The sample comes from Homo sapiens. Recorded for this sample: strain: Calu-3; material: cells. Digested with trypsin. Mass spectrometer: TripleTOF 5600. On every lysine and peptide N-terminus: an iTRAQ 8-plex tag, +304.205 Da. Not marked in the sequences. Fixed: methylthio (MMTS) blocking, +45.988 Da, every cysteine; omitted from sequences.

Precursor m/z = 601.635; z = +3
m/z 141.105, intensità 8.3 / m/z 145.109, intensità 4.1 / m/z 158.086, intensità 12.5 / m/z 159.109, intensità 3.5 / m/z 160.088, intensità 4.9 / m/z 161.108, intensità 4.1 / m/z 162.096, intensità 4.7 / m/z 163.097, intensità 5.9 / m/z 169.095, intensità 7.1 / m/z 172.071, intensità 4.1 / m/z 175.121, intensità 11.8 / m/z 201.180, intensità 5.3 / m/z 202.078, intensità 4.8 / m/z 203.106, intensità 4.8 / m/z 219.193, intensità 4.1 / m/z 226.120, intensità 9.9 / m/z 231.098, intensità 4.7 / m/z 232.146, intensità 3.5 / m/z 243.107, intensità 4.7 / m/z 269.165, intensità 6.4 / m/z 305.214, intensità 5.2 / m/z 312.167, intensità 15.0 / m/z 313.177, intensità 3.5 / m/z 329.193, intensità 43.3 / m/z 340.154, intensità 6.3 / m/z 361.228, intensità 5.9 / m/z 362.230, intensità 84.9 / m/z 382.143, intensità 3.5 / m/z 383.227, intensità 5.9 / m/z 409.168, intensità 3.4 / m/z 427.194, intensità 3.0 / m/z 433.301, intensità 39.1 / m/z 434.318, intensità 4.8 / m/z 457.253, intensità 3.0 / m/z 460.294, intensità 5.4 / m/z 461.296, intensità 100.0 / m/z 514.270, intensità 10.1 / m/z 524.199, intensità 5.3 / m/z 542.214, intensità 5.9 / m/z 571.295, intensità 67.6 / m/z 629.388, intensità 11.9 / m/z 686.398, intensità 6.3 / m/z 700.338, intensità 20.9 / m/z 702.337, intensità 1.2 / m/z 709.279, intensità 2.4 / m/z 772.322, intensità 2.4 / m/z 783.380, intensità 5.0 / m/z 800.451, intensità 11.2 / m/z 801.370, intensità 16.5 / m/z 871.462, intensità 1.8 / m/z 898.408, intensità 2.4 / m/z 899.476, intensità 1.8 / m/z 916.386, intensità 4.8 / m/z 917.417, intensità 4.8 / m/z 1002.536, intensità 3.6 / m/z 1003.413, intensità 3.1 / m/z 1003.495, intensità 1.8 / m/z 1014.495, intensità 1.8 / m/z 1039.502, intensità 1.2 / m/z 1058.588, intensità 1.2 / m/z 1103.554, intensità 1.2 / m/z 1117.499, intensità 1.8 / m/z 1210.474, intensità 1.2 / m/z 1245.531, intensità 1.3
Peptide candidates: {"GVPAGNSDTEGGQPGR": "99%"}
Modifications: only the fixed ones | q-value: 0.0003 | From protein: Apoptotic chromatin condensation inducer in the nucleus (ACIN1, Q9UKV3) | Location: 832-847 | Protein's organism: Homo sapiens | Observed mass: 1801.883 Da | Stretches of unproven order: S7-D8, P14-G15
Peak identities:
m/z 141.105, intensità 8.3 ? / m/z 145.109, intensità 4.1 ? / m/z 158.086, intensità 12.5 ? / m/z 159.109, intensità 3.5 ? / m/z 160.088, intensità 4.9 ? / m/z 161.108, intensità 4.1 ? / m/z 162.096, intensità 4.7 ? / m/z 163.097, intensità 5.9 ? / m/z 169.095, intensità 7.1 internal-PA / m/z 172.071, intensità 4.1 internal-GN / m/z 175.121, intensità 11.8 y1 / m/z 201.180, intensità 5.3 ? / m/z 202.078, intensità 4.8 ? / m/z 203.106, intensità 4.8 ? / m/z 219.193, intensità 4.1 ? / m/z 226.120, intensità 9.9 ? / m/z 231.098, intensità 4.7 internal-TE / m/z 232.146, intensità 3.5 ? / m/z 243.107, intensità 4.7 internal-AGN / m/z 269.165, intensità 6.4 ? / m/z 305.214, intensità 5.2 ? / m/z 312.167, intensità 15.0 y3-NH3 / m/z 313.177, intensità 3.5 ? / m/z 329.193, intensità 43.3 y3 / m/z 340.154, intensità 6.3 ? / m/z 361.228, intensità 5.9 ? / m/z 362.230, intensità 84.9 b1 / m/z 382.143, intensità 3.5 ? / m/z 383.227, intensità 5.9 ? / m/z 409.168, intensità 3.4 ? / m/z 427.194, intensità 3.0 ? / m/z 433.301, intensità 39.1 a2 / m/z 434.318, intensità 4.8 ? / m/z 457.253, intensità 3.0 y4 / m/z 460.294, intensità 5.4 ? / m/z 461.296, intensità 100.0 b2 / m/z 514.270, intensità 10.1 y5 / m/z 524.199, intensità 5.3 ? / m/z 542.214, intensità 5.9 internal-PAGNSD / m/z 571.295, intensità 67.6 y6 / m/z 629.388, intensità 11.9 b4 / m/z 686.398, intensità 6.3 b5 / m/z 700.338, intensità 20.9 y7 / m/z 702.337, intensità 1.2 ? / m/z 709.279, intensità 2.4 ? / m/z 772.322, intensità 2.4 ? / m/z 783.380, intensità 5.0 y8-H2O / m/z 800.451, intensità 11.2 b6 / m/z 801.370, intensità 16.5 y8 / m/z 871.462, intensità 1.8 ? / m/z 898.408, intensità 2.4 y9-H2O / m/z 899.476, intensità 1.8 ? / m/z 916.386, intensità 4.8 ? / m/z 917.417, intensità 4.8 ? / m/z 1002.536, intensità 3.6 ? / m/z 1003.413, intensità 3.1 ? / m/z 1003.495, intensità 1.8 ? / m/z 1014.495, intensità 1.8 ? / m/z 1039.502, intensità 1.2 ? / m/z 1058.588, intensità 1.2 ? / m/z 1103.554, intensità 1.2 b9 / m/z 1117.499, intensità 1.8 y11 / m/z 1210.474, intensità 1.2 ? / m/z 1245.531, intensità 1.3 y13